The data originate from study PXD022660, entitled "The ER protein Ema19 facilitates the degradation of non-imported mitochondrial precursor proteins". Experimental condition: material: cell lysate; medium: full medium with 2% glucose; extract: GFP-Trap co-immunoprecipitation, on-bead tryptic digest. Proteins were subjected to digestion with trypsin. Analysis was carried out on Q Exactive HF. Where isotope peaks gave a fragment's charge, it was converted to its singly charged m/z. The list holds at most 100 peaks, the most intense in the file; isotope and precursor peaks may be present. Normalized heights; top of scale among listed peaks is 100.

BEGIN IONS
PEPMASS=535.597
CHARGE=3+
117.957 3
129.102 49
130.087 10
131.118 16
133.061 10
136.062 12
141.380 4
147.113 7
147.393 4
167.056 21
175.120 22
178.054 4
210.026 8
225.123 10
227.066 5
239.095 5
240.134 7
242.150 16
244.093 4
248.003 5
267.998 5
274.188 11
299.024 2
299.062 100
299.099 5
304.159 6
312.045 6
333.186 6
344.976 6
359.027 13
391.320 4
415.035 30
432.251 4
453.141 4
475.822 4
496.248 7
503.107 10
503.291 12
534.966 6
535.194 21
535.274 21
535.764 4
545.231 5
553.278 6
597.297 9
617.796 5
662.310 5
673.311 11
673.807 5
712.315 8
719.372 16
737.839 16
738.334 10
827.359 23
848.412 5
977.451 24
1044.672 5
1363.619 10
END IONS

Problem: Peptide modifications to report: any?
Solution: Nope.

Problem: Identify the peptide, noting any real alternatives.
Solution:
#1 LQEEKEESEAKER [very strong, 99%]

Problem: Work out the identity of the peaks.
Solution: y1 = 175.120, y2 = 304.159, y3 = 432.251, y4 = 503.291, y6 = 719.372, y7 = 848.412, y8 = 977.451, y9++ = 553.278, y10++ = 617.796, y11 = 1363.619, b2 = 242.150, y11-H2O++ = 673.311, y12-NH3++ = 737.839, b2-NH3 = 225.123, y11-H2O++ iso1 = 673.807

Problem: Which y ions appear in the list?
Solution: y1, y2, y3, y4, y6, y7, y8, y9, y10 and y11.

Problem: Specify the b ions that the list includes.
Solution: b2.

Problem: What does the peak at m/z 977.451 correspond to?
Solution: m/z: 977.451 | Ion: y8 | Description: the last 8 residues (EESEAKER), charge 1+

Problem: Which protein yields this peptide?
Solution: RQC trigger complex subunit RQT4 (RQT4, P36119, Saccharomyces cerevisiae), residues 298 to 310.